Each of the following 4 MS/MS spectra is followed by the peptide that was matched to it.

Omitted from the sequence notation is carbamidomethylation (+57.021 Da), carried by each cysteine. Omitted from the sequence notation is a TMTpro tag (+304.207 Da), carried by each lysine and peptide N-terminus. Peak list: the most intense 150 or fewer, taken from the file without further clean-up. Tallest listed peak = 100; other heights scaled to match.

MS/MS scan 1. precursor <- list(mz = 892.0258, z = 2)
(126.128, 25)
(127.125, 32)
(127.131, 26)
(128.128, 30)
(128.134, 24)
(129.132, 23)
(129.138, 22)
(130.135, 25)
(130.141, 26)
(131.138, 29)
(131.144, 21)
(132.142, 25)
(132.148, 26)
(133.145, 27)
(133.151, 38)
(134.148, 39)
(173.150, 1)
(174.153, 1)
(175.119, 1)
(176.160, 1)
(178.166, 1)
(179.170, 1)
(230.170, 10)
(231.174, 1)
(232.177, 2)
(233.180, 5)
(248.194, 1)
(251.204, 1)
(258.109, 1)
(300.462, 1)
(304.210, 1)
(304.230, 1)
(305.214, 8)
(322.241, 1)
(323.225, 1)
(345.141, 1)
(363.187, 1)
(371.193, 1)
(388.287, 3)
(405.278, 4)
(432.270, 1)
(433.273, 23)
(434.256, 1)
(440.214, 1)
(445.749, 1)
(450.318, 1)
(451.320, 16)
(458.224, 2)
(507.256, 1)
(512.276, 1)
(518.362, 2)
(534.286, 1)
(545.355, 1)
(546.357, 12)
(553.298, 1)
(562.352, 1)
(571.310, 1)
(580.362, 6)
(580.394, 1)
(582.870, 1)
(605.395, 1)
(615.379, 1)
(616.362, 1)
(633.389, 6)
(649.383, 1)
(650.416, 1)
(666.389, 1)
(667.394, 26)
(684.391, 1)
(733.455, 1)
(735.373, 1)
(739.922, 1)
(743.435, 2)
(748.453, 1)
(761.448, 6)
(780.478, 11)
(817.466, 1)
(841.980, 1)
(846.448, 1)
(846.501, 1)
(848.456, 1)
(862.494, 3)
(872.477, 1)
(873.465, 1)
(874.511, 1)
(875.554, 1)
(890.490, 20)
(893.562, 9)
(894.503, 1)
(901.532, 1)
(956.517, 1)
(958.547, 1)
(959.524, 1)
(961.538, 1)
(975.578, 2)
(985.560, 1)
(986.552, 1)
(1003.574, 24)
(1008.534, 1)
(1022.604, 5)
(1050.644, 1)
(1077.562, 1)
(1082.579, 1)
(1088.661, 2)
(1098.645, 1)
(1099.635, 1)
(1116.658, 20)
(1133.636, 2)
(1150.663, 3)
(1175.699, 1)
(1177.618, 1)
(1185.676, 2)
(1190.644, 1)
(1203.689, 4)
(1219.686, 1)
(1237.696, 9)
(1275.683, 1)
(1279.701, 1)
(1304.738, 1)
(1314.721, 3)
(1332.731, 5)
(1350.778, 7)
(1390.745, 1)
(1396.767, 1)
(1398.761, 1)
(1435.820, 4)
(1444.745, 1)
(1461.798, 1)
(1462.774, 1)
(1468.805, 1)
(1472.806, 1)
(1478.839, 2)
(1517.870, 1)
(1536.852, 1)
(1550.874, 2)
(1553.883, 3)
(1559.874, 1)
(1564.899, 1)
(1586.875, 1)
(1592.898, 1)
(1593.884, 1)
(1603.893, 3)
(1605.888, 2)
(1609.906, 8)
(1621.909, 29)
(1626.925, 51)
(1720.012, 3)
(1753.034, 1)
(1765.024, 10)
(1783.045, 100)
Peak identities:
mz,ion
451.320,y1 +K
580.362,y2 +E
667.394,y3 +S
780.478,y4 +I
1022.604,y6 +EL
1150.663,y7 +Q
1237.696,y8 +S
1350.778,y9 +L
433.273,b1 +Q
546.357,b2 +L
633.389,b3 +S
761.448,b4 +Q
1003.574,b6 +EL
1116.658,b7 +I
1203.689,b8 +S
1332.731,b9 +E
562.352,y2-H2O
649.383,y3-H2O
875.554,y5-H2O
1133.636,y7-NH3
1219.686,y8-H2O
615.379,b3-H2O
616.362,b3-NH3
743.435,b4-H2O
872.477,b5-H2O
873.465,b5-NH3
985.560,b6-H2O
986.552,b6-NH3
1098.645,b7-H2O
1099.635,b7-NH3
1185.676,b8-H2O
1314.721,b9-H2O
405.278,a1
518.362,a2
605.395,a3
733.455,a4
975.578,a6
1088.661,a7
1175.699,a8
1304.738,a9
1783.045,prec
258.109,internal QE
345.141,internal SQE
371.193,internal QEL
458.224,internal LSQE
305.214,intact tag
126.128,tag reporter
127.125,tag reporter
127.131,tag reporter
128.128,tag reporter
128.134,tag reporter
129.132,tag reporter
129.138,tag reporter
130.135,tag reporter
130.141,tag reporter
131.138,tag reporter
131.144,tag reporter
132.142,tag reporter
132.148,tag reporter
133.145,tag reporter
133.151,tag reporter
134.148,tag reporter
Top hit: QLSQELISEK
Confidence: 0.99
Measured neutral mass: 1782.037 Da

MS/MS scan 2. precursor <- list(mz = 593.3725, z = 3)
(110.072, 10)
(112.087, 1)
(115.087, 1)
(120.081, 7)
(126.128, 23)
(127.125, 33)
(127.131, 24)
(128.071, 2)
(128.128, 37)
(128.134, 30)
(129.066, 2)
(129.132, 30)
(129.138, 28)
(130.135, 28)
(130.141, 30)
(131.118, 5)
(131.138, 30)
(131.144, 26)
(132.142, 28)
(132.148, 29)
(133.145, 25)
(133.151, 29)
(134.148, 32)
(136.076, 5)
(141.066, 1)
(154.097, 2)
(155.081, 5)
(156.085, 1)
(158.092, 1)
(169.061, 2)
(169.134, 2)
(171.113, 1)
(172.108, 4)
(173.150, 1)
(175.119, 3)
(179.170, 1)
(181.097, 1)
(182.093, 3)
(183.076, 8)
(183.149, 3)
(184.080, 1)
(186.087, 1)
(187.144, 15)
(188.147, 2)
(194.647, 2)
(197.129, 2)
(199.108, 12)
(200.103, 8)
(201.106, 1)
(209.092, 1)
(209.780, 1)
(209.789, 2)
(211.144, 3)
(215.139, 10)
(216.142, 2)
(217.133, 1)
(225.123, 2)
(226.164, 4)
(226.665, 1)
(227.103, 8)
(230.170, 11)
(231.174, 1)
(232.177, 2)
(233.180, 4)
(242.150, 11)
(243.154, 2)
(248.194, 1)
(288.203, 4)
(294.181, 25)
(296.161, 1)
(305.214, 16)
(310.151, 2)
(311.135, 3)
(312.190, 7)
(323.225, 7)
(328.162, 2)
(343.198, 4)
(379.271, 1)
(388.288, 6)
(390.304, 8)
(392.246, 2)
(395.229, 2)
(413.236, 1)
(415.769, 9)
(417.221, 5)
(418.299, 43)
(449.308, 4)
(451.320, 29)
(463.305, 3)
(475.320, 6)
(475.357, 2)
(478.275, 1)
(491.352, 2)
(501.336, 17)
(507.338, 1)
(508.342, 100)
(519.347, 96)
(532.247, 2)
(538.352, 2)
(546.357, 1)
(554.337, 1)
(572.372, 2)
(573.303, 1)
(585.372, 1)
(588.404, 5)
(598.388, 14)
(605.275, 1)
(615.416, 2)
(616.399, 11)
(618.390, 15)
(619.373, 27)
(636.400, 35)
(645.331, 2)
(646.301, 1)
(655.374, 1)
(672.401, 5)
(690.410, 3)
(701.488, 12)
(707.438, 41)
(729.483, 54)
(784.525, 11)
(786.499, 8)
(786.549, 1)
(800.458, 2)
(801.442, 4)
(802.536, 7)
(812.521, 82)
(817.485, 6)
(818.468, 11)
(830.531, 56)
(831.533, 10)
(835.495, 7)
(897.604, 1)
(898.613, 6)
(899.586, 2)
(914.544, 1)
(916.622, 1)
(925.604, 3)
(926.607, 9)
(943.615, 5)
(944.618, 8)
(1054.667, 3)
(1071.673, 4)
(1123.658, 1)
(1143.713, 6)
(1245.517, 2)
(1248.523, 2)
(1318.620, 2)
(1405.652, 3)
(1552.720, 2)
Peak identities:
mz,ion
451.320,y1 +K
226.164,y1++
508.342,y2 +G
636.400,y3 +Q
707.438,y4 +A
835.495,y5 +Q
418.299,b1 +I
519.347,b2 +T
616.399,b3 +P
729.483,b4 +L
830.531,b5 +T
943.615,b6 +L
1071.673,b7 +Q
618.390,y3-H2O
619.373,y3-NH3
690.410,y4-NH3
818.468,y5-NH3
672.401,y10-NH3++
501.336,b2-H2O
598.388,b3-H2O
812.521,b5-H2O
925.604,b6-H2O
390.304,a1
491.352,a2
588.404,a3
701.488,a4
802.536,a5
158.092,internal QG-CO
171.113,internal TP-CO
172.108,internal QA-CO
181.097,internal TP-H2O
183.149,internal PL-CO
186.087,internal QG
187.144,internal LT-CO
197.129,internal LT-H2O
199.108,internal TP
200.103,internal QA
211.144,internal PL
215.139,internal LT
242.150,internal LQ
294.181,internal TPL-H2O
312.190,internal TPL
328.162,internal QAQ
343.198,internal TLQ
305.214,intact tag
126.128,tag reporter
127.125,tag reporter
127.131,tag reporter
128.128,tag reporter
128.134,tag reporter
129.132,tag reporter
129.138,tag reporter
130.135,tag reporter
130.141,tag reporter
131.138,tag reporter
131.144,tag reporter
132.142,tag reporter
132.148,tag reporter
133.145,tag reporter
133.151,tag reporter
134.148,tag reporter
188.147,internal LT-CO iso1
201.106,internal QA iso1
216.142,internal LT iso1
226.665,y1++ iso1
243.154,internal LQ iso1
831.533,b5 iso1
Top hit: ITPLTLQAQGK
Confidence: 0.99
Measured neutral mass: 1777.096 Da

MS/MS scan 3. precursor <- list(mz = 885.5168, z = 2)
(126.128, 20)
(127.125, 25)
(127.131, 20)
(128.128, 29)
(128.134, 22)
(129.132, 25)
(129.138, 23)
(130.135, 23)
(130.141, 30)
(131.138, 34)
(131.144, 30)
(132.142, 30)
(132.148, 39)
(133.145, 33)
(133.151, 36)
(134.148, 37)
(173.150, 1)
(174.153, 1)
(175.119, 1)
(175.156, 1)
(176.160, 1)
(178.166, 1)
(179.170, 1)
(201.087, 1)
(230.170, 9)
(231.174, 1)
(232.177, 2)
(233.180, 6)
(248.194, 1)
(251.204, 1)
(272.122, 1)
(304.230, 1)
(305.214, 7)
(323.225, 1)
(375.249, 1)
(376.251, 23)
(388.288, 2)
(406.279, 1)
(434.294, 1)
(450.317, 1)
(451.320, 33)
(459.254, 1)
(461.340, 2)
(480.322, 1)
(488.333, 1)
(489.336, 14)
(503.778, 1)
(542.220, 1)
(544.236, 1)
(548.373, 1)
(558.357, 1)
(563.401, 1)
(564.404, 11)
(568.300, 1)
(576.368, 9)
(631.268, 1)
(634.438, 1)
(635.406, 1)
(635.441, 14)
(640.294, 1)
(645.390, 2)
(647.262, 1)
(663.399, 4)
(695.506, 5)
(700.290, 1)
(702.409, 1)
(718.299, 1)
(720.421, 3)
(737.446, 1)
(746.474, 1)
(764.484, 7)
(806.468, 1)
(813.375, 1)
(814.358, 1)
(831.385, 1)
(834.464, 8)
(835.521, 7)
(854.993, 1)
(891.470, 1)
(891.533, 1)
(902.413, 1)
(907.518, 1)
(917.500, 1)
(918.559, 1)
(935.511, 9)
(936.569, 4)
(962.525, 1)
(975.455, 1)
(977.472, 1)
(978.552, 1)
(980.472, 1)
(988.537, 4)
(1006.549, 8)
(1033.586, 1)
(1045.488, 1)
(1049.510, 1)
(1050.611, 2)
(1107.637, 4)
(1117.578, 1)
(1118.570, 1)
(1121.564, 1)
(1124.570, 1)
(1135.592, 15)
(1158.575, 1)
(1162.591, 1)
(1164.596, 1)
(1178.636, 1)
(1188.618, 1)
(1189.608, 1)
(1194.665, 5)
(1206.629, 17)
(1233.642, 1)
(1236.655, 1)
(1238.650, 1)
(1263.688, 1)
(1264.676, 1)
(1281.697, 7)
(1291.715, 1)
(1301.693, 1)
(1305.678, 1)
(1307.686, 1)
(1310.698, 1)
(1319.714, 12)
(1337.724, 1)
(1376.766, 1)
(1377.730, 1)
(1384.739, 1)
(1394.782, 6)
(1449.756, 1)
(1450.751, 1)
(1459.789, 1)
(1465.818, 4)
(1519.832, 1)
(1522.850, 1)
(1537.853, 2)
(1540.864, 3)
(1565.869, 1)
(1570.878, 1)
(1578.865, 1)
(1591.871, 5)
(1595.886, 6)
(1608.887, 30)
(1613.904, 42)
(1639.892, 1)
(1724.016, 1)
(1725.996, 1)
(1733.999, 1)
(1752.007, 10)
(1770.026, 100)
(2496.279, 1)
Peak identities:
mz,ion
451.320,y1 +K
564.404,y2 +I
635.441,y3 +A
764.484,y4 +E
835.521,y5 +A
936.569,y6 +T
1050.611,y7 +N
1107.637,y8 +G
1194.665,y9 +S
1281.697,y10 +S
1394.782,y11 +L
376.251,b1 +A
489.336,b2 +L
576.368,b3 +S
663.399,b4 +S
720.421,b5 +G
834.464,b6 +N
935.511,b7 +T
1006.549,b8 +A
1135.592,b9 +E
1206.629,b10 +A
1319.714,b11 +I
434.294,y1-NH3
746.474,y4-H2O
918.559,y6-H2O
1033.586,y7-NH3
1263.688,y10-H2O
1264.676,y10-NH3
1376.766,y11-H2O
558.357,b3-H2O
645.390,b4-H2O
702.409,b5-H2O
917.500,b7-H2O
988.537,b8-H2O
1117.578,b9-H2O
1188.618,b10-H2O
1189.608,b10-NH3
1301.693,b11-H2O
461.340,a2
548.373,a3
635.406,a4
806.468,a6
907.518,a7
978.552,a8
1178.636,a10
1291.715,a11
1770.026,prec
201.087,internal AE
272.122,internal AEA
305.214,intact tag
126.128,tag reporter
127.125,tag reporter
127.131,tag reporter
128.128,tag reporter
128.134,tag reporter
129.132,tag reporter
129.138,tag reporter
130.135,tag reporter
130.141,tag reporter
131.138,tag reporter
131.144,tag reporter
132.142,tag reporter
132.148,tag reporter
133.145,tag reporter
133.151,tag reporter
134.148,tag reporter
Top hit: ALSSGNTAEAIK
Confidence: 0.99
Measured neutral mass: 1769.019 Da

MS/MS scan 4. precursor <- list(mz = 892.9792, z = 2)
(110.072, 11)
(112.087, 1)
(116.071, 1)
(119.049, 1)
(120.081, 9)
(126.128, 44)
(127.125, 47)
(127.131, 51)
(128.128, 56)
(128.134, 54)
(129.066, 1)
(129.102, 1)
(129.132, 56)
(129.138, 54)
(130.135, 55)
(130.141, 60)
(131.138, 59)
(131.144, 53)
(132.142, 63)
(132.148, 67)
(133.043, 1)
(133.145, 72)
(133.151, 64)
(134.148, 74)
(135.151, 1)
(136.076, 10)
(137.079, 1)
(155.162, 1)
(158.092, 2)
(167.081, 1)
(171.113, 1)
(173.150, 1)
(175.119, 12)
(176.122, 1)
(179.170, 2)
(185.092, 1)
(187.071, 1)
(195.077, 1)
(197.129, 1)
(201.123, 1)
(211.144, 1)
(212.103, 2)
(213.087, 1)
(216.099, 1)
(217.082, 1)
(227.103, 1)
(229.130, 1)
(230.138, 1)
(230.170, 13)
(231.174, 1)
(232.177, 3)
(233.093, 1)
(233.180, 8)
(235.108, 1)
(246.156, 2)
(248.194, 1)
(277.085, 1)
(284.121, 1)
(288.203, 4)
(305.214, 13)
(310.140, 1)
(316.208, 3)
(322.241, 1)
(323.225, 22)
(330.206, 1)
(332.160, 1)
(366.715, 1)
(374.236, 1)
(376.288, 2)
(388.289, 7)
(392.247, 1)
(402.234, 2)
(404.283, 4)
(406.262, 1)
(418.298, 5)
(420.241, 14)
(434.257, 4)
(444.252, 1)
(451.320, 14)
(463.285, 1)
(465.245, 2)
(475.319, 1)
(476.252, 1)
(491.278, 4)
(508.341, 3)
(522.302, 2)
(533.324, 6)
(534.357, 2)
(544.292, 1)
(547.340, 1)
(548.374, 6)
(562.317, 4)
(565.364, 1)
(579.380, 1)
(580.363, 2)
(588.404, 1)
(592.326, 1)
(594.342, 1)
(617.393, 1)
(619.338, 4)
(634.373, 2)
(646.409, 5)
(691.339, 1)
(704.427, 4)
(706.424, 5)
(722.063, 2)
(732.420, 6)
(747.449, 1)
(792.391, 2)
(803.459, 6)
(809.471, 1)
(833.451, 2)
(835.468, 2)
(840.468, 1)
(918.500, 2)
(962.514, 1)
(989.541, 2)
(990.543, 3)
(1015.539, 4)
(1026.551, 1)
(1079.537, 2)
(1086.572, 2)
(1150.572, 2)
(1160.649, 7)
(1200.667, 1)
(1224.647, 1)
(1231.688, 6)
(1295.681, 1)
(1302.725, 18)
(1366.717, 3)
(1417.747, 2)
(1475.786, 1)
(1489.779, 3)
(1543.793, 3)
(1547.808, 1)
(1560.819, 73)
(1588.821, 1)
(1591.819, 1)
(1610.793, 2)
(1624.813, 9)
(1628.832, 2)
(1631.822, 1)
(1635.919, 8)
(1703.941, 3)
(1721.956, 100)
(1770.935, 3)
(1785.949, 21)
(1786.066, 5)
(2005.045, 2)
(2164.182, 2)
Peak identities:
mz,ion
175.119,y1 +R
246.156,y2 +A
522.302,y4 +LY
706.424,y6 +AI
835.468,y7 +E
420.241,b1 +D
491.278,b2 +A
562.317,b3 +A
619.338,b4 +G
732.420,b5 +I
803.459,b6 +A
1079.537,b8 +M(+15.99)E
1150.572,b9 +A
158.092,y1-NH3
229.130,y2-NH3
918.500,y8-CH4SO
989.541,y9-CH4SO
1015.539,b8-CH4SO
1086.572,b9-CH4SO
392.247,a1
463.285,a2
704.427,a5
112.087,Imm-R-NH3
136.076,Imm-Y
305.214,intact tag
126.128,tag reporter
127.125,tag reporter
127.131,tag reporter
128.128,tag reporter
128.134,tag reporter
129.132,tag reporter
129.138,tag reporter
130.135,tag reporter
130.141,tag reporter
131.138,tag reporter
131.144,tag reporter
132.142,tag reporter
132.148,tag reporter
133.145,tag reporter
133.151,tag reporter
134.148,tag reporter
135.151,tag reporter
137.079,Imm-Y iso1
176.122,y1 iso1
Top hit: DAAGIAM(+15.99)EAILYAR
Confidence: 0.90
Measured neutral mass: 1783.944 Da

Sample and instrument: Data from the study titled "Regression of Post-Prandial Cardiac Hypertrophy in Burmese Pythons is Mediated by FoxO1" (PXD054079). Derived from Python bivittatus. Protein digestion was performed with trypsin. Spectrometer: Q Exactive HF-X. Fragment peaks have been charge-reduced to 1+ wherever their charge could be determined.